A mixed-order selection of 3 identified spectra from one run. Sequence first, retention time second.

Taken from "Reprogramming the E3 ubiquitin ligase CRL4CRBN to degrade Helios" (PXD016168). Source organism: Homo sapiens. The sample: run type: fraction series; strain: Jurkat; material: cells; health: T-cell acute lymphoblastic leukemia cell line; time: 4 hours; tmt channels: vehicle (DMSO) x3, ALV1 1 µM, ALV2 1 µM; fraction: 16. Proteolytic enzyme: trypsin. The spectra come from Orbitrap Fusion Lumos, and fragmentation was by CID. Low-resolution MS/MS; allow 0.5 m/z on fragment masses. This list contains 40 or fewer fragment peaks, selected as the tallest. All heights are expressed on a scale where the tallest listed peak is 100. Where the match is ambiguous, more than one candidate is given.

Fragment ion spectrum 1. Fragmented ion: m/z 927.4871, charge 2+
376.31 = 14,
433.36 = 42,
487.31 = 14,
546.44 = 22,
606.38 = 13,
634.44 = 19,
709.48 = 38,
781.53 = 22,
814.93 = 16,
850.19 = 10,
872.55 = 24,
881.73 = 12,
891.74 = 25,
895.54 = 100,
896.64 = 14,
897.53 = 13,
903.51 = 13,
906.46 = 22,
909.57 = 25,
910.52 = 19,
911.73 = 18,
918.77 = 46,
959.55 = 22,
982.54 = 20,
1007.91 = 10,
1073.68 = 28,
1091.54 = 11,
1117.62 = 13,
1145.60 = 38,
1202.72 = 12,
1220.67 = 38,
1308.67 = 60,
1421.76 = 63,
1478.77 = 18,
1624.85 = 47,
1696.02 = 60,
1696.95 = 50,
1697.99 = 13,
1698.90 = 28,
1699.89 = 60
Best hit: [TMT6plex]-PC[Carbamidomethyl]FFNSYYIGK[TMT6plex] - 99%
Matched peaks:
* 376.31 = y1
* 433.36 = y2
* 487.31 = b2
* 546.44 = y3
* 606.38 = a3
* 634.44 = b3
* 709.48 = y4
* 781.53 = b4
* 872.55 = y5
* 895.54 = b5
* 896.64 = b5 iso1
* 918.77 = prec-H2O 2+
* 959.55 = y6
* 982.54 = b6
* 1073.68 = y7
* 1117.62 = a7
* 1145.60 = b7
* 1202.72 = y8-H2O
* 1220.67 = y8
* 1308.67 = b8
* 1421.76 = b9
* 1478.77 = b10
tR = 167.3 min

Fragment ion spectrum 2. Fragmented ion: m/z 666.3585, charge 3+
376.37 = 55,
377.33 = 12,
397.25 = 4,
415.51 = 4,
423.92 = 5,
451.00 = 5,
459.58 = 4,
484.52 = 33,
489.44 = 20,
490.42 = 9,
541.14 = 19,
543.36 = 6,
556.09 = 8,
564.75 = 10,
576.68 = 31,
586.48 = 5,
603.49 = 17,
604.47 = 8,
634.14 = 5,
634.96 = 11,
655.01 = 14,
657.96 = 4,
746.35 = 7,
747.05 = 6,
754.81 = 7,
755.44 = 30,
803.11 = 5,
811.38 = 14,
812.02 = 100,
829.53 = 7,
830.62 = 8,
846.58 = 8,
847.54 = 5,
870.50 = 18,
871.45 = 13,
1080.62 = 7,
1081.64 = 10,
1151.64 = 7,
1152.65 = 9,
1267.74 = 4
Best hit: [TMT6plex]-PTDPDDPLADQNIK[TMT6plex] - 99%
Matched peaks:
* 376.37 = y1
* 377.33 = y1 iso1
* 423.92 = y5 2+
* 459.58 = y6 2+
* 484.52 = b7 2+
* 489.44 = y2
* 490.42 = y2 iso1
* 541.14 = b8 2+
* 543.36 = b3
* 564.75 = y8 2+
* 576.68 = b9 2+
* 586.48 = y3-NH3
* 603.49 = y3
* 604.47 = y3 iso1
* 634.14 = b10 2+
* 755.44 = b5
* 811.38 = b13 2+
* 829.53 = y5-NH3
* 846.58 = y5
* 847.54 = y5 iso1
* 870.50 = b6
* 871.45 = b6 iso1
* 1080.62 = b8
* 1151.64 = b9
tR = 85.3 min

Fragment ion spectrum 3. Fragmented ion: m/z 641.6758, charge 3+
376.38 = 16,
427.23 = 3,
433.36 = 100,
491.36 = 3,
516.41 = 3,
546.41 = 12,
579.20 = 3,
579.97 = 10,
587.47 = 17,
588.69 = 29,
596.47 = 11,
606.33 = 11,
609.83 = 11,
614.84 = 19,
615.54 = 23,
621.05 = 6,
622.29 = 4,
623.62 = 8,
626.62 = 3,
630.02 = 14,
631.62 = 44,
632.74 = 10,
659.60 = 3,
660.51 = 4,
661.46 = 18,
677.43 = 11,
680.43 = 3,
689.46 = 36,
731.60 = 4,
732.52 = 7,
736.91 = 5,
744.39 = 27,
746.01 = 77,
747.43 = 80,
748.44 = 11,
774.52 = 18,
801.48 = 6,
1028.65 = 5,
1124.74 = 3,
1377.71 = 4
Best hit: [TMT6plex]-PM[Oxidation]C[Carbamidomethyl]IPPSYADLGK[TMT6plex] - 99%
Matched peaks:
* 376.38 = y1
* 433.36 = y2
* 546.41 = y3
* 579.97 = y9-H2O 2+
* 587.47 = b8-H2O 2+
* 588.69 = y9 2+
* 596.47 = b8 2+
* 606.33 = a3
* 631.62 = b9 2+
* 661.46 = y4
* 680.43 = b10-H2O 2+
* 689.46 = b10 2+
* 732.52 = y5
* 736.91 = b11-H2O 2+
* 746.01 = b11 2+
* 747.43 = b4
* 748.44 = b4 iso1
* 774.52 = b12 2+
* 1028.65 = b7
* 1377.71 = b10
tR = 106.5 min